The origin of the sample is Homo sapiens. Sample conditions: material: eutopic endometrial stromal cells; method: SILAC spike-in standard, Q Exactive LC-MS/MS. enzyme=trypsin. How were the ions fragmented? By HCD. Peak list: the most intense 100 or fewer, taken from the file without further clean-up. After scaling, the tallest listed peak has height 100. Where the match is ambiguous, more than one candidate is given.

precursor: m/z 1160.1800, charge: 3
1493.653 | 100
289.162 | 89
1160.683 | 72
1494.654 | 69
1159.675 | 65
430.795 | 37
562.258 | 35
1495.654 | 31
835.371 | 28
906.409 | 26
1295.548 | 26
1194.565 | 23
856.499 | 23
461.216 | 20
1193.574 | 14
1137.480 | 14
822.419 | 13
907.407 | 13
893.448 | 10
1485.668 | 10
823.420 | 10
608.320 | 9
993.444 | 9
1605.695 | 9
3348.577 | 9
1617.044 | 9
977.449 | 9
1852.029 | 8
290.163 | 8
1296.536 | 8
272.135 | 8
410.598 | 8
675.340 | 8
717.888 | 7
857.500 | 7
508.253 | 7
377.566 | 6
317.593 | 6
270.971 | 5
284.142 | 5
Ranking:
* KAAEAHVDAHYYEQNEQPTGTC(+57.02)AAC(+57.02)ITGDNR with an M+1 precursor [tentative]
* KAAEAHVDAHYYEQN(+0.98)EQPTGTC(+57.02)AAC(+57.02)ITGDNR [speculative]
* KAAEAHVDAHYYEQNEQ(+0.98)PTGTC(+57.02)AAC(+57.02)ITGDNR [speculative]
* KAAEAHVDAHYYEQ(+0.98)NEQPTGTC(+57.02)AAC(+57.02)ITGDNR [speculative]
Protein match: Adenosine kinase (ADK, P55263); Organism: Homo sapiens; Precursor neutral mass: 3477.518 Da (M+1 peak)
Fragment matches under the best match: 289.162 (y2), 461.216 (y4), 562.258 (y5), 675.340 (y6), 835.371 (y7), 906.409 (y8), 977.449 (y9), 1137.480 (y10), 1295.548 (y12), 1493.653 (y14), 608.320 (b6), 822.419 (b8), 893.448 (b9), 1193.574 (b11), 1485.668 (b13), 272.135 (y2-NH3), 290.163 (y2 13C), 823.420 (b8 13C), 907.407 (y8 13C), 1494.654 (y14 13C), 1495.654 (y14 13C2)